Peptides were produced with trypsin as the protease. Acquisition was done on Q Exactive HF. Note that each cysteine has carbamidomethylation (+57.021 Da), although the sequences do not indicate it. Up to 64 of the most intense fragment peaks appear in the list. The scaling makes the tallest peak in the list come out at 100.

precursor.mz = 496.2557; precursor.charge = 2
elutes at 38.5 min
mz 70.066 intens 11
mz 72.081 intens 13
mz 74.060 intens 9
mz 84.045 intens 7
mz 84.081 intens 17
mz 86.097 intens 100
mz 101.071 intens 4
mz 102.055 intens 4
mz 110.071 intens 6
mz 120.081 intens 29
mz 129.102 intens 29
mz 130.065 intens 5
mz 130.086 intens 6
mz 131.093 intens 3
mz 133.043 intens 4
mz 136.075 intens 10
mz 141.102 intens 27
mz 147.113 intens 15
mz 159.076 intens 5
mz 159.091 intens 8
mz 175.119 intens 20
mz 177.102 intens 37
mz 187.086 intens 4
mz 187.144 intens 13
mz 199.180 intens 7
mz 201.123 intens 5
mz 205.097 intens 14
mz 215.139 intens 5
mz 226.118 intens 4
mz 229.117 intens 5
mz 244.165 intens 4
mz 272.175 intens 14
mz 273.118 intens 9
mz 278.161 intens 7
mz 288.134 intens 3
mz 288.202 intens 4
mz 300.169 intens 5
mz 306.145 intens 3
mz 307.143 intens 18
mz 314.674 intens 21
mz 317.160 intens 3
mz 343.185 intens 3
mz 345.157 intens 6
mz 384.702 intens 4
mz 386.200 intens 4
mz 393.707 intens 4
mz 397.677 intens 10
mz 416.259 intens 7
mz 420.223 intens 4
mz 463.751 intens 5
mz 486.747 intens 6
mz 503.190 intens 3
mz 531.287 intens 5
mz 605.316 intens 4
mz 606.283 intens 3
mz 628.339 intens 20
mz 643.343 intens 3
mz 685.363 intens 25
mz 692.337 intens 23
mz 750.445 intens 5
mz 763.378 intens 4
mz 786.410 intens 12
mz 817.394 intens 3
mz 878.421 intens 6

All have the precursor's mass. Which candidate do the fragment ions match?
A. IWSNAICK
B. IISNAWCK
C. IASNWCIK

IWSNAICK, candidate A.

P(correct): 95%
Peak assignments:
86.097 imm. L/I
129.102 y1-H2O
685.363 b6
692.337 y6
307.143 y2
84.081 imm. K-NH3
147.113 y1
272.175 a2
273.118 int(SNA)
159.091 imm. W
345.157 int(AIC)
878.421 y7
130.086 y1-NH3
300.169 b2
420.223 y3
605.316 y5
133.043 imm. C(cam)
386.200 int(SNAI)
Probably co-isolated: GFTGPDQLR, 2+, precursor 495.75. Ions: y1 175.119, b2 205.097, y2 288.202, b3 306.145, y3 416.259, y4 531.287, y5 628.339, y7 786.410